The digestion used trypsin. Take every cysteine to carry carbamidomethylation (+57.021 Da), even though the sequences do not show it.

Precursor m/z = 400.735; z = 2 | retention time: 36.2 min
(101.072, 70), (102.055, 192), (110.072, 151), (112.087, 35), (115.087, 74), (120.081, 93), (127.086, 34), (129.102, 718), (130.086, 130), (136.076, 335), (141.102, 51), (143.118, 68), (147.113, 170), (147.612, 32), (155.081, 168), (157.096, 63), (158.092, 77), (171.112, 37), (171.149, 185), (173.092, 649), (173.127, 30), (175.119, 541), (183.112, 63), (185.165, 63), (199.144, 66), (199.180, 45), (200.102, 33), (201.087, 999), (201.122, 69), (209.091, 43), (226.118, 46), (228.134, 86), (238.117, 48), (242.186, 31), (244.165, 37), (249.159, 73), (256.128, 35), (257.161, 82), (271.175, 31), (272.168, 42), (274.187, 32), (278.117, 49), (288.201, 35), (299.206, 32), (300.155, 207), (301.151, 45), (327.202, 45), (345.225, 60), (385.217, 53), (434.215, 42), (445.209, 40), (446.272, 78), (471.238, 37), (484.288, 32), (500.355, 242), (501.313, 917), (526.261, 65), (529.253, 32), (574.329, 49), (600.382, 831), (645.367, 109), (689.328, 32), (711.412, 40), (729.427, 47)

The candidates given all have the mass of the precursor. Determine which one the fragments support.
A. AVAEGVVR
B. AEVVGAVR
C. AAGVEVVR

Candidate B, AEVVGAVR.

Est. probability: 0.99
Fragment annotation:
175.119	y1
274.187	y2
345.225	y3
501.313	y5
600.382	y6
729.427	y7
201.087	b2
300.155	b3
158.092	y1-NH3
257.161	y2-NH3
385.217	y4-NH3
484.288	y5-NH3
711.412	y7-H2O
173.092	a2
129.102	VG-CO internal
143.118	AV-CO internal
157.096	VG internal
171.112	AV internal
171.149	VV-CO internal
199.144	VV internal
228.134	VGA internal
327.202	VVGA internal
102.055	imm. E
112.087	imm. R-NH3